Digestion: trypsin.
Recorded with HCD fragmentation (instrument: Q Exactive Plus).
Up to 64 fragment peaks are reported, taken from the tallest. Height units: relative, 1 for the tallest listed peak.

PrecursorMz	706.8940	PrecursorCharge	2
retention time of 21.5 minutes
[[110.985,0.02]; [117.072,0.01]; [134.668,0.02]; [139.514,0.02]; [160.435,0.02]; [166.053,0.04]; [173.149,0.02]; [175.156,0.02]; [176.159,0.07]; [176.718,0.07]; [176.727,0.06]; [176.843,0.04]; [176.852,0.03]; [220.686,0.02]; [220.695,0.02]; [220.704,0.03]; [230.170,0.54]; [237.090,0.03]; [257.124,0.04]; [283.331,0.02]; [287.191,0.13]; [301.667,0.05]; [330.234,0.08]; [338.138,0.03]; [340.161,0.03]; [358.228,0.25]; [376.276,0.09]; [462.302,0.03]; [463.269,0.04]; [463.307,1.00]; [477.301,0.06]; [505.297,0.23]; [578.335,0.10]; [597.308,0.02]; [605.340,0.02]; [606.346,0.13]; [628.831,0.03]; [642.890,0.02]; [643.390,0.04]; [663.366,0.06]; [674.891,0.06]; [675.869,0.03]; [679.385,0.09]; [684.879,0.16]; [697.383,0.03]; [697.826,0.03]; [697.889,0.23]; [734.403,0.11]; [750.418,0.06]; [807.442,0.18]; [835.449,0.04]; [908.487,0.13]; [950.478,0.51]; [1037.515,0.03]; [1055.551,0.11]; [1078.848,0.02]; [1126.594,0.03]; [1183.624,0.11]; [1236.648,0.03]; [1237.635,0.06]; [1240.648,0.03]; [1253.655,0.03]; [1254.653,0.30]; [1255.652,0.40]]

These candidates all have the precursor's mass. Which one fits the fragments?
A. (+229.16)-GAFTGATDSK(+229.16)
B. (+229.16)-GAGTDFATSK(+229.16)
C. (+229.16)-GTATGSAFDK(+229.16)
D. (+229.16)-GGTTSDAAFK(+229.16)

A fits best. Matched b and y ions by option: 18 for A, 8 for B, 4 for C and 4 for D.

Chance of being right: 99%
Fragment ions: 230.17 cleaved tag | 287.19 b1 | 330.23 a2 | 358.23 b2 | 376.28 y1 | 463.31 y2 | 477.30 a3 | 505.30 b3 | 578.34 y3 | 606.35 b4 | 663.37 b5 | 679.39 y4 | 697.89 prec-H2O(2+) | 734.40 b6 | 750.42 y5 | 807.44 y6 | 835.45 b7 | 908.49 y7 | 950.48 b8 | 1037.52 b9 | 1055.55 y8 | 1126.59 y9